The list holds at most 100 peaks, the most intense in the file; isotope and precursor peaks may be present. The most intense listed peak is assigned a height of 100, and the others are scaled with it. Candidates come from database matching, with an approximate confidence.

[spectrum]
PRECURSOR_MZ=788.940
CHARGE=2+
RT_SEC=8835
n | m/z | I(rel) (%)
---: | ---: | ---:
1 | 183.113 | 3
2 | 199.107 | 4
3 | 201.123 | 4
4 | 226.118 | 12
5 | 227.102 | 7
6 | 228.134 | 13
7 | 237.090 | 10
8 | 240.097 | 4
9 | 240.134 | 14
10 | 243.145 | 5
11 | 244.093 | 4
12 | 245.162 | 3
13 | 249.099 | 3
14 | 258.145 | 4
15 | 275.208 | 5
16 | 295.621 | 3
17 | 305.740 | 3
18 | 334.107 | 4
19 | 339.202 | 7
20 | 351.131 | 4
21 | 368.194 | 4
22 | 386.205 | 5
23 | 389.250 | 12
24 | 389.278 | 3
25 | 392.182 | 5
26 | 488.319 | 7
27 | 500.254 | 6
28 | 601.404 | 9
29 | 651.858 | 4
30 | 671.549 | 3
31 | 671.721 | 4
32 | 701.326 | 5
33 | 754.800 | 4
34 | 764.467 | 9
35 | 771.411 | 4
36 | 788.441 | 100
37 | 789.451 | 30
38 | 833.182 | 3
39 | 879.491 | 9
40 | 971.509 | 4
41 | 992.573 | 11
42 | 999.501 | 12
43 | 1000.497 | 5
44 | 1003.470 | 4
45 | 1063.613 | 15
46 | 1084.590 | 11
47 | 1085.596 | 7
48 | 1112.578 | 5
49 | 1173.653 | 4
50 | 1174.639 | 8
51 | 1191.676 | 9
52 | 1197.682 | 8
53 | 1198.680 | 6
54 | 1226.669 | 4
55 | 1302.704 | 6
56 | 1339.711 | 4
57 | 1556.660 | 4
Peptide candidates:
  GTVQQAIDYIVNKK	near certain
Mods: none
Monoisotopic mass: 1575.8621 Da
Share of listed intensity explained: 35%
Bond coverage: 10 of 13
Protein match: Acyl carrier protein (acpP, Q8KAN9)
Peptide ends: one end was not made by the enzyme
Fragment matches:
275.208	y2
389.250	y3
488.319	y4
601.404	y5
764.467	y6
879.491	y7
992.573	y8
1063.613	y9
1191.676	y10
258.145	b3
386.205	b4
1173.653	y10-H2O
1174.639	y10-NH3
1302.704	y11-NH3
651.858	y11-NH3++
240.134	b3-H2O
368.194	b4-H2O
183.113	int. TV-H2O
201.123	int. TV
228.134	int. VQ
243.145	int. NK
392.182	int. IDY

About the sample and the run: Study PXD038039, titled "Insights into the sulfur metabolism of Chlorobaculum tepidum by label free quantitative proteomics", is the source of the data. Species sampled: Chlorobaculum tepidum TLS. Experimental condition: material: whole cell lysate; time: 40 hours post incubation. Protease for the digest: trypsin. Frag. method: HCD.